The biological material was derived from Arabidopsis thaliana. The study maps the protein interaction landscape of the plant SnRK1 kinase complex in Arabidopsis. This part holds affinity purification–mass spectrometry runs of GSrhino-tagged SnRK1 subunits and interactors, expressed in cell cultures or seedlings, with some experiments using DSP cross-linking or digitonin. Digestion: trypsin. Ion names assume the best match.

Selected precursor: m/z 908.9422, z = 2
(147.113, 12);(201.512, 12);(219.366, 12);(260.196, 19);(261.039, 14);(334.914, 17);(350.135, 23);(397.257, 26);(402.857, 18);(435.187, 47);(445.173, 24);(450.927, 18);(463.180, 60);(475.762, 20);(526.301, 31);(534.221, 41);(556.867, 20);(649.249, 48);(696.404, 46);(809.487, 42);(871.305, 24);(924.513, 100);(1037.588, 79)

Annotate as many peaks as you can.
y8 924.513, y9 1037.588, b4 463.180, b6 649.249, a4 435.187, y6 696.404, y7 809.487, b5 534.221, y4 526.301, y3 397.257, b4-H2O 445.173, internal-YAD 350.135, y2 260.196, y1 147.113

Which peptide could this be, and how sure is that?
- (-17.03)-QTSYADMLDLAVEHIK (almost certain)

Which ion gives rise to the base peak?
It is y8 at m/z 924.513: the last 8 residues (DLAVEHIK), charge 1+.

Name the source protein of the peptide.
Transcription factor bHLH129 (BHLH129, Q9ZW81), residues 272 to 287; number of other genes with the same peptide: 1.

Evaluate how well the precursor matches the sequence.
The theoretical m/z is 908.9429, which gives an error of -0.8 ppm.